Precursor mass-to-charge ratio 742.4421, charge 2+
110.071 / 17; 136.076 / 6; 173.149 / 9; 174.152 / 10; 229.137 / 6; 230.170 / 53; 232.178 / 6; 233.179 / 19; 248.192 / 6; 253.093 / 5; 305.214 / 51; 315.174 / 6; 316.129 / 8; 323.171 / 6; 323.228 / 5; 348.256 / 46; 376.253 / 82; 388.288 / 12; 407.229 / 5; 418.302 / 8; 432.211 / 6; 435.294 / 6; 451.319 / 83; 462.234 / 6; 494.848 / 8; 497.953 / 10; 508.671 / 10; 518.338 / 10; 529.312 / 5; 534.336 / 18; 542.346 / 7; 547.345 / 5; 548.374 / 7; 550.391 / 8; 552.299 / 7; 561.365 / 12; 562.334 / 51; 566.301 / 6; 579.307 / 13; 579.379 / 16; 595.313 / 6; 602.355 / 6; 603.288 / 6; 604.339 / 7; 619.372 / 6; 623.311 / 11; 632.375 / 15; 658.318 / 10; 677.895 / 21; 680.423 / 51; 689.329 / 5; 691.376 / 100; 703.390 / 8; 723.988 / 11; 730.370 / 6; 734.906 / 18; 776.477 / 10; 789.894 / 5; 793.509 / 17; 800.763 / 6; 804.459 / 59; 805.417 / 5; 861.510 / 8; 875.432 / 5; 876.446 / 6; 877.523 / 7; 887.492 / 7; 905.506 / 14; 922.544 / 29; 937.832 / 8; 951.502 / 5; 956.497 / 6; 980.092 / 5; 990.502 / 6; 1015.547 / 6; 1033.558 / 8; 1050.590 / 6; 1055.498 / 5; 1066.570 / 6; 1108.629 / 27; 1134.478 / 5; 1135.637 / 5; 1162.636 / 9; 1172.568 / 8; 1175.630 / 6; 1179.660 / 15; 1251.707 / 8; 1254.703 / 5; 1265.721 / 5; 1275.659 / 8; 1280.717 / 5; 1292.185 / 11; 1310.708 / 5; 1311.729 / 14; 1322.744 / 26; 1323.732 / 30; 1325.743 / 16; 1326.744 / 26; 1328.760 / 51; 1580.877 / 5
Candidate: (+304.21)-AWELTQK(+304.21) (prob. 99%)
Calculated mass: 1482.8692 Da | Precursor mass error: +0.3 ppm | Intensity explained: 47% | Bonds covered: 6 of 6 | Observed mass: 1482.870 Da
Peak annotations: 451.32 -> y1+ +K(+304.21) | 579.38 -> y2+ +Q | 680.42 -> y3+ +T | 793.51 -> y4+ +L | 922.54 -> y5+ +E | 1108.63 -> y6+ +W | 376.25 -> b1+ +(+304.21)-A | 562.33 -> b2+ +W | 691.38 -> b3+ +E | 804.46 -> b4+ +L | 905.51 -> b5+ +T | 1033.56 -> b6+ +Q | 561.37 -> y2-H2O+ | 776.48 -> y4-NH3+ | 887.49 -> b5-H2O+ | 1015.55 -> b6-H2O+ | 348.26 -> a1+ | 534.34 -> a2+ | 316.13 -> internal WE | 305.21 -> whole tag

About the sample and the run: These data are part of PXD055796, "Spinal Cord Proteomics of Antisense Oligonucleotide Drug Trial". Species of origin: Homo sapiens. Experimental condition: run type: fraction series; material: spinal cord tissue; extract: high-pH reversed-phase peptide fraction; fraction: 05. Proteolysis: trypsin. Precursors were fragmented using HCD; instrument: Orbitrap Astral.